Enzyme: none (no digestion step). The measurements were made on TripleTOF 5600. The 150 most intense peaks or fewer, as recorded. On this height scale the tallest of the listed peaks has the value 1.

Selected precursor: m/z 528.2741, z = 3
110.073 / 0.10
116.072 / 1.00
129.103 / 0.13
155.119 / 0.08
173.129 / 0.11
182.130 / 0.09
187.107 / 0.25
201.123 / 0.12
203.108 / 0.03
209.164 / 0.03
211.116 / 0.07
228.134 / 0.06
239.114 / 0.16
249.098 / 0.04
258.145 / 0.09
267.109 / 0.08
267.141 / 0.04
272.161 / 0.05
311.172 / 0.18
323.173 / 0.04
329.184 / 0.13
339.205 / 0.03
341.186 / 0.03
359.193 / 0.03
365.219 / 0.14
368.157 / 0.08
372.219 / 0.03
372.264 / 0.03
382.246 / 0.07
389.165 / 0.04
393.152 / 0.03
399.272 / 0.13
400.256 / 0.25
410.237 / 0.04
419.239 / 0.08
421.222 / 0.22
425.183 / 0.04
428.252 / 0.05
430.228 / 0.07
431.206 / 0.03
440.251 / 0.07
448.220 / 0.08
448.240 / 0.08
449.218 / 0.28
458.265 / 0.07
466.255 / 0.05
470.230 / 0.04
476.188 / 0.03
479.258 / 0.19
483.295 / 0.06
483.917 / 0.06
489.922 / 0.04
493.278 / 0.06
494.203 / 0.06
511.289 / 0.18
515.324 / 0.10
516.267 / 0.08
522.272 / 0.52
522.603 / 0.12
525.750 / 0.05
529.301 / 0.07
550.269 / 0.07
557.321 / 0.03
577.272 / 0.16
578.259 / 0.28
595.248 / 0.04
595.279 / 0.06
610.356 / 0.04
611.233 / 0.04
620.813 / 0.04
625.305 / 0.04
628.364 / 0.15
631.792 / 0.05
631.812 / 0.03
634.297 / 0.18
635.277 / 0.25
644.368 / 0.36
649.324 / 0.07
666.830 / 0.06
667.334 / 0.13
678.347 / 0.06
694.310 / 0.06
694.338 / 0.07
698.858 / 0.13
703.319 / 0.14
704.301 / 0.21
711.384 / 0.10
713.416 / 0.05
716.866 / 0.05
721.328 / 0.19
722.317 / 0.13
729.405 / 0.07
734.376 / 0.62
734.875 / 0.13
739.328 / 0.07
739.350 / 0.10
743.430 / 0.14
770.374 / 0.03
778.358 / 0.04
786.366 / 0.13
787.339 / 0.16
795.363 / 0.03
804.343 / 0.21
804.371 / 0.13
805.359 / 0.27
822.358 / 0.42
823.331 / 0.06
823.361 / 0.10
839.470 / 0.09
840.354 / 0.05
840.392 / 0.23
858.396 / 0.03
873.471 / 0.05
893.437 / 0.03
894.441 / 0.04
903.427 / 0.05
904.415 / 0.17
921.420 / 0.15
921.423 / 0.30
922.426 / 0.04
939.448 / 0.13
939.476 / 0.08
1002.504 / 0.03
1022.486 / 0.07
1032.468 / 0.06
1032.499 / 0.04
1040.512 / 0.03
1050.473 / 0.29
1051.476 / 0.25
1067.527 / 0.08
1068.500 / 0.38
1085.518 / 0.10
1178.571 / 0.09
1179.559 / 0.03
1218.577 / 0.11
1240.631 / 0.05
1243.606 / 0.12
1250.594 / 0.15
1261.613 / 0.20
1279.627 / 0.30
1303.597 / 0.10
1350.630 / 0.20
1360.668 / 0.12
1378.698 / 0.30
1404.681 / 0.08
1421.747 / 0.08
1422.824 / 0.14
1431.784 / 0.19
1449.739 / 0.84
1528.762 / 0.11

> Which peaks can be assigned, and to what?
116.072 [y1 +P], 187.107 [y2 +A], 515.324 [y5 +KTV], 644.368 [y6 +E], 743.430 [y7 +V], 372.219 [y7++], 678.347 [y13++], 228.134 [b2 +QV], 329.184 [b3 +T], 466.255 [b4 +H], 595.279 [b5 +E], 739.328 [b7 +GS], 840.392 [b8 +T], 939.448 [b9 +V], 470.230 [b9++], 1068.500 [b10 +E], 649.324 [b12++ +KT], 698.858 [b13++ +V], 734.376 [b14++ +A], 550.269 [y11-H2O++], 311.172 [b3-H2O], 448.240 [b4-H2O], 449.218 [b4-NH3], 577.272 [b5-H2O], 578.259 [b5-NH3], 634.297 [b6-H2O], 635.277 [b6-NH3], 721.328 [b7-H2O], 722.317 [b7-NH3], 822.358 [b8-H2O], 921.423 [b9-H2O], 1050.473 [b10-H2O], 525.750 [b10-H2O++], 1178.571 [b11-H2O], 1179.559 [b11-NH3], 1279.627 [b12-H2O], 1378.698 [b13-H2O], 1449.739 [b14-H2O], 1040.512 [a10], 522.272 [precursor-H2O+++], 173.129 [internal VT-CO], 201.123 [internal VT], 211.116 [internal TH-CO], 239.114 [internal TH], 249.098 [internal HE-H2O], 258.145 [internal EK], 267.109 [internal HE], 272.161 [internal TVA], 341.186 [internal EKT-H2O], 359.193 [internal EKT], 368.157 [internal THE], 400.256 [internal KTVA], 425.183 [internal THEG], 458.265 [internal TVEK], 110.073 [H immonium], 522.603 [precursor-H2O+++ isotope], 734.875 [b14++ isotope], 823.361 [b8-H2O isotope], 922.426 [b9-H2O isotope], 1051.476 [b10-H2O isotope]

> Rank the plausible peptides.
QVTHEGSTVEKTVAP, probability 0.99

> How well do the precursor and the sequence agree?
The deviation from the calculated m/z of 528.2739 is +0.4 ppm.

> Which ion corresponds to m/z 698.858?
Identity of m/z 698.858: b13++ - the first 13 residues (QVTHEGSTVEKTV), charge 2+.